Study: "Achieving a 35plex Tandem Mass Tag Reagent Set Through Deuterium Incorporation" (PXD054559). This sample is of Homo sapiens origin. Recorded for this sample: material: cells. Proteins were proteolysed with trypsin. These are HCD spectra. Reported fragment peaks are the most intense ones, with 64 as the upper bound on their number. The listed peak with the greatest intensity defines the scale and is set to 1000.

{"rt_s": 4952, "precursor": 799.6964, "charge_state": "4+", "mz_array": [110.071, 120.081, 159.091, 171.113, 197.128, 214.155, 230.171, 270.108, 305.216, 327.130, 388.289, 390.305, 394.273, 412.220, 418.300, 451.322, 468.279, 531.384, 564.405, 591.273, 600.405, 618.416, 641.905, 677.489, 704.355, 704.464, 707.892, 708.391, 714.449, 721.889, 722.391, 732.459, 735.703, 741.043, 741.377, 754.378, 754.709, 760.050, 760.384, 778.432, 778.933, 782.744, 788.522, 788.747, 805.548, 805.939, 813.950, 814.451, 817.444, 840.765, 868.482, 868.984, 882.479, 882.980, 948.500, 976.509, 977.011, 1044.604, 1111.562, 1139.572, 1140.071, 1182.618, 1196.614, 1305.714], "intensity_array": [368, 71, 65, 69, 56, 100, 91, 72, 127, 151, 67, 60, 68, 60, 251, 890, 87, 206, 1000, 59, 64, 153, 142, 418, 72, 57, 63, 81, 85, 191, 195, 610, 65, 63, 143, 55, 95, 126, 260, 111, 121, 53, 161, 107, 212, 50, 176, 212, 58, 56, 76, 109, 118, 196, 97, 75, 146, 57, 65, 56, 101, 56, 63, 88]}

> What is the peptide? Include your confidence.
(tmtpro)-LISNPTNFNHIAHMGPGDGIQILK(tmtpro)
P(correct): 0.99

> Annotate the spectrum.
| m/z | ion |
|---|---|
| 110.071 | imm. H |
| 120.081 | imm. F |
| 171.113 | int. GI |
| 270.108 | int. PGD |
| 305.216 | tag ion |
| 327.130 | int. GPGD |
| 390.305 | a1 |
| 412.220 | int. ISNP |
| 418.300 | b1 |
| 451.322 | y1 |
| 531.384 | b2 |
| 564.405 | y2 |
| 600.405 | b3-18 |
| 618.416 | b3 |
| 677.489 | y3 |
| 704.464 | a4 |
| 714.449 | b4-18 |
| 721.889 | b10^2 |
| 722.391 | b10^2 isotope |
| 732.459 | b4 |
| 741.043 | b18^3 |
| 741.377 | b18^3 isotope |
| 760.050 | b19^3 |
| 760.384 | b19^3 isotope |
| 778.432 | b11^2 |
| 778.933 | b11^2 isotope |
| 788.522 | y4-17 |
| 805.548 | y4 |
| 813.950 | b12^2 |
| 814.451 | b12^2 isotope |
| 868.984 | y14-17^2 |
| 882.479 | b13^2 |
| 882.980 | b13^2 isotope |
| 976.509 | b15^2 |
| 977.011 | b15^2 isotope |
| 1044.604 | b7 |
| 1139.572 | b19^2 |
| 1140.071 | b19^2 isotope |
| 1305.714 | b9 |

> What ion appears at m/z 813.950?
m/z 813.950: b12^2, the first 12 residues (LISNPTNFNHIA), charge 2+.